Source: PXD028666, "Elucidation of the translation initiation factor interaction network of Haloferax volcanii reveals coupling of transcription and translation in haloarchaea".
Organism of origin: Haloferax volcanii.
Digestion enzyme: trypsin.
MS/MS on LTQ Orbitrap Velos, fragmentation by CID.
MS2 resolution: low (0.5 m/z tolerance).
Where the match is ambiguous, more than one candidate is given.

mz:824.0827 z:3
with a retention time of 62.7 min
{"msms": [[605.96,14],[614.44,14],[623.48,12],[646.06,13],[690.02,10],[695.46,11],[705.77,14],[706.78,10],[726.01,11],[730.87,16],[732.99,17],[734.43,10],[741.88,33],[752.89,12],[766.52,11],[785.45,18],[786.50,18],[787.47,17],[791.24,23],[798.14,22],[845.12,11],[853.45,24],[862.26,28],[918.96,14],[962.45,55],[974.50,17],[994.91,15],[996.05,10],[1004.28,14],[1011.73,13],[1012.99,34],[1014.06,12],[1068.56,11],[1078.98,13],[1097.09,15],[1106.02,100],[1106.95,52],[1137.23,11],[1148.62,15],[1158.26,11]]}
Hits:
  IM[Oxidation]GETSIQIASDHASEAATLPRR (0.90)
Formula: C102H172N32O37S | Mass error: -0.8 ppm | Share of listed intensity explained: 40% | Backbone bonds with an ion: 7 of 22 | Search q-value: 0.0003 | Observed mass: 2469.226 Da
Labelled peaks:
mz,ion
695.46,y6-H2O+
705.77,y13++
741.88,y14++
798.14,y15++
862.26,y16++
962.45,y18++
1012.99,y19++ or b20-H2O++
1106.02,y21++
1148.62,b22++